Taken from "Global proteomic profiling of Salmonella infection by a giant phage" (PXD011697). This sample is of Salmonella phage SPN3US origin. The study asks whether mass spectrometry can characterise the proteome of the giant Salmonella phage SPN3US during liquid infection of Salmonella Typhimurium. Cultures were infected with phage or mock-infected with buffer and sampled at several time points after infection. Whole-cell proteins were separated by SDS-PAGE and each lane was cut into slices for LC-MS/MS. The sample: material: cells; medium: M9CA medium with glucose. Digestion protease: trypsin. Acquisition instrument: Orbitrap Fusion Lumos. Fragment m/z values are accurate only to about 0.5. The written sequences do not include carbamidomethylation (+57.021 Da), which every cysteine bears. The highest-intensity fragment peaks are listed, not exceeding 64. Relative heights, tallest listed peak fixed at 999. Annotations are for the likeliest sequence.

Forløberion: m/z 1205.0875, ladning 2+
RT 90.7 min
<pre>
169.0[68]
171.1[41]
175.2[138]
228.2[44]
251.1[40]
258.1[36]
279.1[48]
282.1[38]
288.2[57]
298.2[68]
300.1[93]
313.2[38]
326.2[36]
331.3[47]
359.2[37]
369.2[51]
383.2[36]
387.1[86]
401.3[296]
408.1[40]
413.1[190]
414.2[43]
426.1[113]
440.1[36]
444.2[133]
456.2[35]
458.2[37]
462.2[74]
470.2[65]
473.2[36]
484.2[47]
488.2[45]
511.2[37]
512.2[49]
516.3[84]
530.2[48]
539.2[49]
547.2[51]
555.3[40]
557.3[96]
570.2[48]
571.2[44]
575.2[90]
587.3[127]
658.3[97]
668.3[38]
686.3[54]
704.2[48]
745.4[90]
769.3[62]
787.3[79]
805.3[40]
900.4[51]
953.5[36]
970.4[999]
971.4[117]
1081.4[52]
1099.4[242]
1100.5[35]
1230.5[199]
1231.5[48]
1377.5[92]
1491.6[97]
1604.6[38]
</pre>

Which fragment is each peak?
970.4 → y9
401.3 → y3
1099.4 → y10
1230.5 → y11
175.2 → y1
444.2 → b5-H2O
587.3 → y5
971.4 → y9 isotope
1491.6 → y13
658.3 → y6
557.3 → b6-H2O
300.1 → b3-H2O
1377.5 → y12
745.4 → y7
575.2 → b6
387.1 → b4-H2O
516.3 → y4
787.3 → b8-H2O
462.2 → b5
288.2 → y2
686.3 → b7-H2O
1081.4 → y10-H2O
547.2 → a6
900.4 → b9-H2O
570.2 → y5-NH3
1231.5 → y11 isotope
704.2 → b7
805.3 → b8
953.5 → y9-NH3
383.2 → y3-H2O
1100.5 → y10 isotope

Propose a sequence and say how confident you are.
DTTSGIETLNFMEPQSAADLIR (0.99)

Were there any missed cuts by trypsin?
None were missed.

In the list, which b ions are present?
b5, b6, b7 and b8.

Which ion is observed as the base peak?
The ion at m/z 970.4 is y9, corresponding to the last 9 residues (PQSAADLIR), charge 1+.